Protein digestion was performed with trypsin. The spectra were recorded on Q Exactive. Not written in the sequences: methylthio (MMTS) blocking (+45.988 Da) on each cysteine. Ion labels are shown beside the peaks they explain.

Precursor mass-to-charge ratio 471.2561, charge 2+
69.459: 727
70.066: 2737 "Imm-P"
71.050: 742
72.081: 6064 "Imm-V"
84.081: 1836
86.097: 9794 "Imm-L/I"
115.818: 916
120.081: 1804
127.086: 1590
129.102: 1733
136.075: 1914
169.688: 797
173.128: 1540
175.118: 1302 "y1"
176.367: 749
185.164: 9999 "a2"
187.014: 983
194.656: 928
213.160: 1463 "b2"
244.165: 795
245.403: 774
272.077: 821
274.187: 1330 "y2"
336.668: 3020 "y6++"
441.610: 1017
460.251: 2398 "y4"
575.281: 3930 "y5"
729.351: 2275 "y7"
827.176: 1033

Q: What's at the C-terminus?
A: R = arginine.

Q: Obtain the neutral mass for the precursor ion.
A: 940.498 Da = 2 × (m/z − 1.00728).

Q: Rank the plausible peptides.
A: VIGPN(deam)GEVR
Confidence: firm, 99%

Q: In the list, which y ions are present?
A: y1, y2, y4, y5, y6 and y7.

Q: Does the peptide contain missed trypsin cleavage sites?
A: None present.

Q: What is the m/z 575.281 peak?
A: At m/z 575.281 the ion is y5, which denotes the last 5 residues (NGEVR), charge 1+.

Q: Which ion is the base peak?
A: It is a2 at m/z 185.164: the first 2 residues (VI), charge 1+, minus CO.